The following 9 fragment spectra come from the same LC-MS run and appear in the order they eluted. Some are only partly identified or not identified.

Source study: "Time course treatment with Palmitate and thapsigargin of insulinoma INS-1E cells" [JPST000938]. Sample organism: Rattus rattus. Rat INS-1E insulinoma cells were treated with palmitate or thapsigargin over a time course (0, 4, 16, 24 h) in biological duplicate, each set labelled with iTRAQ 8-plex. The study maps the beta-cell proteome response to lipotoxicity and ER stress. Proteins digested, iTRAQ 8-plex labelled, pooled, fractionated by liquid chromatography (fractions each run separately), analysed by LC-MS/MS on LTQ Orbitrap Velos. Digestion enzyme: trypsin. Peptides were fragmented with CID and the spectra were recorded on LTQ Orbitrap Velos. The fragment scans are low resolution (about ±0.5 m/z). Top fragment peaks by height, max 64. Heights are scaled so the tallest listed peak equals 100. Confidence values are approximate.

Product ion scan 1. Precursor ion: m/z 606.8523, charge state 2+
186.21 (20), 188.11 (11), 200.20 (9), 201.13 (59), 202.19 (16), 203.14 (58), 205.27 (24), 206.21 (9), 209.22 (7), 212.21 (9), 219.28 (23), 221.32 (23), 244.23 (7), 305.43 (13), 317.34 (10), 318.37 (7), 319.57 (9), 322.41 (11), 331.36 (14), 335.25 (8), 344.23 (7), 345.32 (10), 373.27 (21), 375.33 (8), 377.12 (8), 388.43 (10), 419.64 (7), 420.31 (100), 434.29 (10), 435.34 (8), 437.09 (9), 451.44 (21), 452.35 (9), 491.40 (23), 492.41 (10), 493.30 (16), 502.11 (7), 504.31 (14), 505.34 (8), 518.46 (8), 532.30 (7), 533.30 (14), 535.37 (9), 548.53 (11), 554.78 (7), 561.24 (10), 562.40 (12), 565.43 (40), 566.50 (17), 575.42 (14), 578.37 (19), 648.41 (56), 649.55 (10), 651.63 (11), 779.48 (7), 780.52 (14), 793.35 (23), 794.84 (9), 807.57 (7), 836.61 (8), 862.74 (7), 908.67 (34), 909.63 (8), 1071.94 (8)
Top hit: (itraq8)-FLSERTR (prob. 0.25); else anything else (prob. 0.75)
Ion assignments:
186.21 20 none
188.11 11 none
200.20 9 none
201.13 59 none
202.19 16 none
203.14 58 none
205.27 24 none
206.21 9 none
209.22 7 none
212.21 9 none
219.28 23 none
221.32 23 none
244.23 7 none
305.43 13 none
317.34 10 none
318.37 7 none
319.57 9 none
322.41 11 none
331.36 14 none
335.25 8 none
344.23 7 none
345.32 10 none
373.27 21 none
375.33 8 none
377.12 8 none
388.43 10 none
419.64 7 none
420.31 100 none
434.29 10 none
435.34 8 none
437.09 9 none
451.44 21 none
452.35 9 none
491.40 23 none
492.41 10 none
493.30 16 none
502.11 7 none
504.31 14 none
505.34 8 none
518.46 8 none
532.30 7 none
533.30 14 none
535.37 9 none
548.53 11 none
554.78 7 none
561.24 10 y4
562.40 12 none
565.43 40 b2
566.50 17 b2+i
575.42 14 none
578.37 19 none
648.41 56 y5
649.55 10 y5+i
651.63 11 none
779.48 7 none
780.52 14 none
793.35 23 none
794.84 9 none
807.57 7 none
836.61 8 none
862.74 7 none
908.67 34 none
909.63 8 none
1071.94 8 none

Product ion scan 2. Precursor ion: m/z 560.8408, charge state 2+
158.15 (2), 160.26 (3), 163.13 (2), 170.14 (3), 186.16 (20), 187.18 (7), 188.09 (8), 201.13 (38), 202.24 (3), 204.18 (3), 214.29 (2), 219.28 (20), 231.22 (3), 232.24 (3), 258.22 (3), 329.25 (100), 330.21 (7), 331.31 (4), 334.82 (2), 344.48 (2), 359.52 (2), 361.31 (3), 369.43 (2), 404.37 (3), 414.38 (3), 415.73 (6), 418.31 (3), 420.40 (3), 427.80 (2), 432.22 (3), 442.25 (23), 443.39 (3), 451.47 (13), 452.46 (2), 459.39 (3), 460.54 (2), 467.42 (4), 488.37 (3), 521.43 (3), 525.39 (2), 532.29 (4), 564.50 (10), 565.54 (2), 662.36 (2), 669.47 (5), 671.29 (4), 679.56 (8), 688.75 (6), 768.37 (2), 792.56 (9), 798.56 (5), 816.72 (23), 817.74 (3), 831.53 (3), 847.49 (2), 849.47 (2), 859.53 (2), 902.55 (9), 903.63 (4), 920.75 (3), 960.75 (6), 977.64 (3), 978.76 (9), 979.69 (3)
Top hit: none found

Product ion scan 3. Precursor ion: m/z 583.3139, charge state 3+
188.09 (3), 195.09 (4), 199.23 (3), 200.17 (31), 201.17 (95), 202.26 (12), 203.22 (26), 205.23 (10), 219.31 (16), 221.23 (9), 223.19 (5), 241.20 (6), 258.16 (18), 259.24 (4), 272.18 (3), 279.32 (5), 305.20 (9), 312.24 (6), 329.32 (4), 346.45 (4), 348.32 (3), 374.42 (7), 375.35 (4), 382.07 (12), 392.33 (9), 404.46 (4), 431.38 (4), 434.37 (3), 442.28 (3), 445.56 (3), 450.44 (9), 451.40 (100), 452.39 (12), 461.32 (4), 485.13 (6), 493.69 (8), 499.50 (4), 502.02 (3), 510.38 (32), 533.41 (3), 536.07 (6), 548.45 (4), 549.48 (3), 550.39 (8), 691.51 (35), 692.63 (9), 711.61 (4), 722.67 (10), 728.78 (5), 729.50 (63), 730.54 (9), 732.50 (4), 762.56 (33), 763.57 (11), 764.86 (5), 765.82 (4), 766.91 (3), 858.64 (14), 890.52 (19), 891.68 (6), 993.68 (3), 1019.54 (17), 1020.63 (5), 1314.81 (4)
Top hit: (itraq8)-SGELAQEYDK(itraq8) (prob. 0.99)
Ion assignments:
188.09 3 none
195.09 4 none
199.23 3 none
200.17 31 none
201.17 95 none
202.26 12 none
203.22 26 none
205.23 10 none
219.31 16 none
221.23 9 none
223.19 5 none
241.20 6 none
258.16 18 none
259.24 4 none
272.18 3 none
279.32 5 none
305.20 9 none
312.24 6 none
329.32 4 none
346.45 4 none
348.32 3 none
374.42 7 none
375.35 4 none
382.07 12 b5(2+)
392.33 9 b1
404.46 4 none
431.38 4 b2-18
434.37 3 y1-17
442.28 3 none
445.56 3 none
450.44 9 none
451.40 100 y1
452.39 12 y1+i
461.32 4 none
485.13 6 none
493.69 8 y5(2+)
499.50 4 none
502.02 3 none
510.38 32 b7(2+)
533.41 3 none
536.07 6 none
548.45 4 y2-18
549.48 3 none
550.39 8 a3
691.51 35 b4
692.63 9 b4+i
711.61 4 none
722.67 10 none
728.78 5 none
729.50 63 y3
730.54 9 y3+i
732.50 4 none
762.56 33 b5
763.57 11 b5+i
764.86 5 none
765.82 4 none
766.91 3 none
858.64 14 y4
890.52 19 b6
891.68 6 b6+i
993.68 3 none
1019.54 17 b7
1020.63 5 b7+i
1314.81 4 none

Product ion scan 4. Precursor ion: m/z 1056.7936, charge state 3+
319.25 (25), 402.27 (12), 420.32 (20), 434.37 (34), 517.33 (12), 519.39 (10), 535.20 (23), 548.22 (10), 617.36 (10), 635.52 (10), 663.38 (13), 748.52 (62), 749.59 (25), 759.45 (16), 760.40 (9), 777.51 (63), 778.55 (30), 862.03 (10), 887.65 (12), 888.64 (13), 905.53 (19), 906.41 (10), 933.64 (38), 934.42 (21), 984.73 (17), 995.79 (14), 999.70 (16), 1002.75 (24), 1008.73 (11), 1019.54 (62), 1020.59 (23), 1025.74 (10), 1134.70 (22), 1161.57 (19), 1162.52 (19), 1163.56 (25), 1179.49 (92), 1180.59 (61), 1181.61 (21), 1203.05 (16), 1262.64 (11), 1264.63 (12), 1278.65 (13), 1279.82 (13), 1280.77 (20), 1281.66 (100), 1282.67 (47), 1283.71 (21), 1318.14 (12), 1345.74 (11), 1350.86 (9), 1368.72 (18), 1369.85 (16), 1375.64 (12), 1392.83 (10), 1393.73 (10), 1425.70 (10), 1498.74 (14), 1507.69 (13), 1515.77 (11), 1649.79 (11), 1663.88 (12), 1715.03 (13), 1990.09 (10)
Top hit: (itraq8)-ENSLGQNSFSM(ox)M(ox)NNVC(cam)NQNQDTGSR (prob. 0.99)
Ion assignments:
319.25 25 y3
402.27 12 y4-18
420.32 20 y4
434.37 34 b1
517.33 12 y5-18
519.39 10 none
535.20 23 y5
548.22 10 none
617.36 10 b3-18
635.52 10 b3
663.38 13 y6
748.52 62 b4
749.59 25 b4+i
759.45 16 y7-18
760.40 9 none
777.51 63 y7
778.55 30 y7+i
862.03 10 none
887.65 12 none
888.64 13 none
905.53 19 y8
906.41 10 y8+i
933.64 38 b6
934.42 21 none
984.73 17 none
995.79 14 b15(2+)
999.70 16 none
1002.75 24 none
1008.73 11 none
1019.54 62 y9
1020.59 23 y9+i
1025.74 10 none
1134.70 22 b8
1161.57 19 y10-18
1162.52 19 y10-17
1163.56 25 none
1179.49 92 y10
1180.59 61 y10+i
1181.61 21 none
1203.05 16 none
1262.64 11 none
1264.63 12 b9-17
1278.65 13 y11
1279.82 13 y11+i
1280.77 20 none
1281.66 100 b9
1282.67 47 b9+i
1283.71 21 none
1318.14 12 none
1345.74 11 none
1350.86 9 none
1368.72 18 b10
1369.85 16 b10+i
1375.64 12 none
1392.83 10 y12
1393.73 10 y12+i
1425.70 10 b22(2+)
1498.74 14 b11-17
1507.69 13 none
1515.77 11 b11
1649.79 11 none
1663.88 12 none
1715.03 13 none
1990.09 10 b15

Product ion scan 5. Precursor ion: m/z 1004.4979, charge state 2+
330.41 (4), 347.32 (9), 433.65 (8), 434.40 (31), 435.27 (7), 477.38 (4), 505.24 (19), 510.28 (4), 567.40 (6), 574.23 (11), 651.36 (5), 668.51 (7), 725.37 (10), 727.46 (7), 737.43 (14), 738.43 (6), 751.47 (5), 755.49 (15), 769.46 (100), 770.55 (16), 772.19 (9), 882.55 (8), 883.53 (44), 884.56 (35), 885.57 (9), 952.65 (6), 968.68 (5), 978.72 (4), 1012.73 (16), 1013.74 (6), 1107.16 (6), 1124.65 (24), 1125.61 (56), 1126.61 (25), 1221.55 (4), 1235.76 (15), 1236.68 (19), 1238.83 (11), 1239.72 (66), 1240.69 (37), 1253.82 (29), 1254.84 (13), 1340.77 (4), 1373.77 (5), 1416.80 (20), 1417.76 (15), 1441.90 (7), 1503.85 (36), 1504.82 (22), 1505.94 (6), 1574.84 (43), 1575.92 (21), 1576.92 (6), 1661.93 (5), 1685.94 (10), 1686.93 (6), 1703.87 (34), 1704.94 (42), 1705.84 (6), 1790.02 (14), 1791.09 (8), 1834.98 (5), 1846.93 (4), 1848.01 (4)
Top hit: (itraq8)-EASYQLQDTTGYTAR (prob. 0.99)
Ion assignments:
330.41 4 y3-17
347.32 9 y3
433.65 8 none
434.40 31 b1
435.27 7 b1+i
477.38 4 a2
505.24 19 b2
510.28 4 y4
567.40 6 y5
574.23 11 none
651.36 5 y6-17
668.51 7 y6
725.37 10 none
727.46 7 a4
737.43 14 b4-18
738.43 6 none
751.47 5 y7-18
755.49 15 b4
769.46 100 y7
770.55 16 y7+i
772.19 9 none
882.55 8 none
883.53 44 b5
884.56 35 none
885.57 9 none
952.65 6 none
968.68 5 a6
978.72 4 b6-18
1012.73 16 y9
1013.74 6 y9+i
1107.16 6 none
1124.65 24 b7
1125.61 56 y10
1126.61 25 y10+i
1221.55 4 none
1235.76 15 y11-18
1236.68 19 y11-17
1238.83 11 none
1239.72 66 b8
1240.69 37 b8+i
1253.82 29 y11
1254.84 13 y11+i
1340.77 4 b9
1373.77 5 none
1416.80 20 y12
1417.76 15 y12+i
1441.90 7 b10
1503.85 36 y13
1504.82 22 y13+i
1505.94 6 none
1574.84 43 y14
1575.92 21 y14+i
1576.92 6 none
1661.93 5 b12
1685.94 10 none
1686.93 6 none
1703.87 34 none
1704.94 42 none
1705.84 6 none
1790.02 14 none
1791.09 8 none
1834.98 5 none
1846.93 4 none
1848.01 4 none

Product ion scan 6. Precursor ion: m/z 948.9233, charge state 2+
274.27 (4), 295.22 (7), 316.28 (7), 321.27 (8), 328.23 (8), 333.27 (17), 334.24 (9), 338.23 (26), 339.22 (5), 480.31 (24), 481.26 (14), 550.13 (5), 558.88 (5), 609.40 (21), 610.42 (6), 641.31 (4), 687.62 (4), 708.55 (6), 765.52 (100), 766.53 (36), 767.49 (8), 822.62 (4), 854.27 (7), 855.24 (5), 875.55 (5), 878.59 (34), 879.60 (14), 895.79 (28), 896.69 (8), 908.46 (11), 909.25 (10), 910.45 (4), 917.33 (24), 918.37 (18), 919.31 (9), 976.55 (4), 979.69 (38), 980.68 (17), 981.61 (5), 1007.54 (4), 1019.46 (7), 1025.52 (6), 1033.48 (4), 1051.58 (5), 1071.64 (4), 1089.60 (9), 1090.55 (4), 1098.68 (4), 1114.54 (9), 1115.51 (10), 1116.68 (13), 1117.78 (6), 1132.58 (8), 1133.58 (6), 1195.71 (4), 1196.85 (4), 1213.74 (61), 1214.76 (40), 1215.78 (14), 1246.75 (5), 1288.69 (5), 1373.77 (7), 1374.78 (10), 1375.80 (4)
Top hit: not identified

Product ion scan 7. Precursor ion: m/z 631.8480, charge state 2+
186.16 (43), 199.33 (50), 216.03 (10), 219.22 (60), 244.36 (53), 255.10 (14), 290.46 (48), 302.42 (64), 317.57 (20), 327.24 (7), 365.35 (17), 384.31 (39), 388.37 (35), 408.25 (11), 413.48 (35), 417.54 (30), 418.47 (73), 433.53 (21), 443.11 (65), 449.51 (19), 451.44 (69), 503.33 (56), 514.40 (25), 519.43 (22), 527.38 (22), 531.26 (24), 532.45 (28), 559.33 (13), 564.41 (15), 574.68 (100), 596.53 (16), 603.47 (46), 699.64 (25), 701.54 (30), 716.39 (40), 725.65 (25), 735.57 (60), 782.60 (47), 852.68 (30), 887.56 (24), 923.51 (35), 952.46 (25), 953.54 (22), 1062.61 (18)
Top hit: unidentified

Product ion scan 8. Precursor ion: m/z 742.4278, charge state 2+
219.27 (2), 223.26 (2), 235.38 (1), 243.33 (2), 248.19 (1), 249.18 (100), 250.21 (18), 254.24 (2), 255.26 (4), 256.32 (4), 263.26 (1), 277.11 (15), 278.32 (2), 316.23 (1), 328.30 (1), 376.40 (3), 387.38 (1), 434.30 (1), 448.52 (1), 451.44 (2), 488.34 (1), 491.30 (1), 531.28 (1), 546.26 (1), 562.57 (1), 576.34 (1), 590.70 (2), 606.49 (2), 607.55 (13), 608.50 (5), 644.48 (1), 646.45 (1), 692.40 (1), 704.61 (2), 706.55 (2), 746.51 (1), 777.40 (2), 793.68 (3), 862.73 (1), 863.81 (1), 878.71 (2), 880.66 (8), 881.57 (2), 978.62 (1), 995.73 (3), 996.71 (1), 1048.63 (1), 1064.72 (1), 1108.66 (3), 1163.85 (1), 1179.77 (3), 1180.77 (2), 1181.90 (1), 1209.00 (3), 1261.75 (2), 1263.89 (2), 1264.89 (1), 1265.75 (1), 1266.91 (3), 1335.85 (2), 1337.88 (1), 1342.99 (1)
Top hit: (itraq8)-DVGDWRK(itraq8) (prob. 0.60); else anything else (prob. 0.40)
Ion assignments:
219.27 2 none
223.26 2 none
235.38 1 none
243.33 2 none
248.19 1 none
249.18 100 none
250.21 18 none
254.24 2 none
255.26 4 none
256.32 4 none
263.26 1 none
277.11 15 none
278.32 2 none
316.23 1 none
328.30 1 none
376.40 3 none
387.38 1 none
434.30 1 none
448.52 1 none
451.44 2 y1
488.34 1 none
491.30 1 none
531.28 1 none
546.26 1 none
562.57 1 none
576.34 1 none
590.70 2 none
606.49 2 none
607.55 13 y2
608.50 5 y2+i
644.48 1 none
646.45 1 none
692.40 1 none
704.61 2 none
706.55 2 none
746.51 1 none
777.40 2 none
793.68 3 y3
862.73 1 none
863.81 1 none
878.71 2 none
880.66 8 none
881.57 2 none
978.62 1 none
995.73 3 none
996.71 1 none
1048.63 1 none
1064.72 1 none
1108.66 3 none
1163.85 1 none
1179.77 3 none
1180.77 2 none
1181.90 1 none
1209.00 3 none
1261.75 2 none
1263.89 2 none
1264.89 1 none
1265.75 1 none
1266.91 3 none
1335.85 2 none
1337.88 1 none
1342.99 1 none

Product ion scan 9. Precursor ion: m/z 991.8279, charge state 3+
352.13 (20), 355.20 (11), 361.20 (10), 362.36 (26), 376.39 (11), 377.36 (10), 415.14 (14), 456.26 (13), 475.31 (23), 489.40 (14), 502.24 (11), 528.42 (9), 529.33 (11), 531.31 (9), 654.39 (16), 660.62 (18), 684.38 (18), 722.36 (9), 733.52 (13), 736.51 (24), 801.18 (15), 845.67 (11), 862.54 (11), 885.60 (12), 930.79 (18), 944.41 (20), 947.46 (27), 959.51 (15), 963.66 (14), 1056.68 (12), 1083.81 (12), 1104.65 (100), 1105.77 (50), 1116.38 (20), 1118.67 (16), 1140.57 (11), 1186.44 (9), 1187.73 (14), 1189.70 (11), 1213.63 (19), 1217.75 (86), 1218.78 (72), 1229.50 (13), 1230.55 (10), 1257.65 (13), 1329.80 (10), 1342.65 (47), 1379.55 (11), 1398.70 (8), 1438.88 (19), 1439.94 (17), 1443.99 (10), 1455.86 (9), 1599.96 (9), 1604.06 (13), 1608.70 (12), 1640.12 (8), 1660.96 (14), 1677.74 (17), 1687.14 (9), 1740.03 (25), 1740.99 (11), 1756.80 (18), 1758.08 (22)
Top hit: none found